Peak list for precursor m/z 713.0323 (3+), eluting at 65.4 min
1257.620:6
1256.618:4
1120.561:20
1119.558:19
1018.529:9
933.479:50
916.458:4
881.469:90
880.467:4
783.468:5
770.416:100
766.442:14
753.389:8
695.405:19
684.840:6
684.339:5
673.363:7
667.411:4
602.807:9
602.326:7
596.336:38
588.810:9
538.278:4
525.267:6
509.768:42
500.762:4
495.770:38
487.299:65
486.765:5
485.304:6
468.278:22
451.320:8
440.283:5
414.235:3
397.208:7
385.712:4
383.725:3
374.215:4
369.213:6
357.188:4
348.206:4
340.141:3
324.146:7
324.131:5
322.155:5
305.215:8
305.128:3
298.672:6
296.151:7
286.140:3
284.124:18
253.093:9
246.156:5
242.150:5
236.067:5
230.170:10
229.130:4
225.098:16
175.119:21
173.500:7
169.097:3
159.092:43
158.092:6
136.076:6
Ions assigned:
770.416,y7
881.469,b5
487.299,y4
933.479,y8
159.092,imm. W
509.768,b6^2
596.336,b2
468.278,b1
175.119,y1
1120.561,y9 isotope
1119.558,y9
695.405,b3
284.124,int(PAD)
225.098,int(DH-28)
766.442,b4
602.807,b7^2
1018.529,b6
253.093,int(DH)
305.215,cleaved tag
753.389,y7-17
324.146,int(HW)
673.363,y6
602.326,y5
296.151,int(HW-28)
397.208,int(PADL)
1257.620,y10 isotope
158.092,y1-17
136.076,imm. Y
525.267,int(PADLQ)
684.840,b8^2 isotope
440.283,a1
242.150,int(LQ)
246.156,y2
324.131,int(ADH)
684.339,b8^2
1256.618,y10
385.712,y7^2
374.215,y3
667.411,a3
357.188,y3-17
916.458,y8-17
500.762,b6-18^2
229.130,y2-17
286.140,int(VAD)
169.097,int(PA)
Putative peptide: (+304.21)-YQVADHWYPADLQAR
Assignment confidence: secure, 99%
Chemical formula: C92[13C]7H142N24[15N]2O27 | Share of listed intensity explained: 85% | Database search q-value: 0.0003 | Source protein: Glutathione S-transferase theta-2 (Gstt2, P30713) | Protein's organism: Rattus norvegicus | Order taken from the database: none

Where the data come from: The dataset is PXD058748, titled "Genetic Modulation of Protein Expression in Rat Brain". The sample was obtained from Rattus norvegicus. Conditions of this sample: material: whole brain. Proteins were proteolysed with trypsin. Spectra were acquired by HCD fragmentation; the instrument was Orbitrap Fusion.